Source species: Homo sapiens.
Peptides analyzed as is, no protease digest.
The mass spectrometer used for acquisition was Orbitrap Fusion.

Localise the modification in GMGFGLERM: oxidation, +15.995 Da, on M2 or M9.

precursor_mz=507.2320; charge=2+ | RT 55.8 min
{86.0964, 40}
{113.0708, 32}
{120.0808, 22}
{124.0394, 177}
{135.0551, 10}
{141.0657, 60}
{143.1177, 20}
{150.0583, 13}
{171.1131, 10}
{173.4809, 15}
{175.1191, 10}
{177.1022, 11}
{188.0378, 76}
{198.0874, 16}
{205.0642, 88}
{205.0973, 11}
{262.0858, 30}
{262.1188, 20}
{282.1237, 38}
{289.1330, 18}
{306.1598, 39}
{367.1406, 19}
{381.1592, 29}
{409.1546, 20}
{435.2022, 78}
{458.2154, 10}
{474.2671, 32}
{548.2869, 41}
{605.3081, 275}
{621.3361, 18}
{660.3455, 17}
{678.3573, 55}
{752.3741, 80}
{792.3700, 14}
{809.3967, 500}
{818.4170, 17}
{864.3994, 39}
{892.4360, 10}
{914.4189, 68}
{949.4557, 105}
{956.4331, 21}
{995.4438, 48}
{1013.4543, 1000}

Placement on M2 fits b2+ at 205.0642, y5+ at 605.3081 and y7+ at 809.3967; placement on M9 does not. The answer is M2, corresponding to GM[Oxidation]GFGLERM.

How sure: confident
Annotated peaks:
ion	m/z
y1+	150.0583
y2+	306.1598
y3+	435.2022
y4+	548.2869
y5+	605.3081
y6+	752.3741
y7+	809.3967
y8+	956.4331
b2+	205.0642
b3+	262.0858
b4+	409.1546
b8+	864.3994
y2-NH3+	289.1330
y7-NH3+	792.3700
y8-CH4SO+	892.4360
b2-CH4SO+	141.0657
b3-CH4SO+	198.0874
a4+	381.1592
p+	1013.4543
int(GL-CO)	143.1177
int(GL)	171.1131
int(GF-CO)	177.1022
int(GF)	205.0973
int(GFG)	262.1188
immonium L/I	86.0964
immonium F	120.0808